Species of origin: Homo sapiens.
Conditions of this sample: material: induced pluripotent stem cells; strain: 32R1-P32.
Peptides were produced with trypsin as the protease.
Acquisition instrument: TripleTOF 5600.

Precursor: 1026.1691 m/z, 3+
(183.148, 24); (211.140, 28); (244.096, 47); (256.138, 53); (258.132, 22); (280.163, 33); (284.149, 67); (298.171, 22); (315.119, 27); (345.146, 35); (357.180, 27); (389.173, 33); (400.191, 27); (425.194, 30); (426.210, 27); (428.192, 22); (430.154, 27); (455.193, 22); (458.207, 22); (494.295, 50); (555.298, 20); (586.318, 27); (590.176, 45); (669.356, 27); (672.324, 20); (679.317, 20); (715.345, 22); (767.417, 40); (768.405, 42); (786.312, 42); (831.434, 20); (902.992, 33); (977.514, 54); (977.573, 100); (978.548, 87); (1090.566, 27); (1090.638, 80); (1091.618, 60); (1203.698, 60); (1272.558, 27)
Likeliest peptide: NEDAC[Carbamidomethyl]PVGTVSAAPWGSSSILPISWAYIK
Reliability: 90%
Other possibilities: none close
Modified residues: carbamidomethylation on C5
Theoretical neutral mass: 3075.5012 Da
Precursor error: -5.1 ppm
Backbone bonds with an ion: 9 of 28
Taxon: Homo sapiens
Stretches of unproven order: N1-E2, D3-A4, P6-V7, G8-A13, P14-S19, L21-I23, S24-W25, A26-K29
Matched peaks:
ion	m/z
b2	244.10
int PWGS	428.19
b4	430.15
y4	494.30
int PISWA	555.30
b5	590.18
y6	767.42
b7	786.31
y16^2	902.99
y9	1090.64
y10	1203.70
b13	1272.56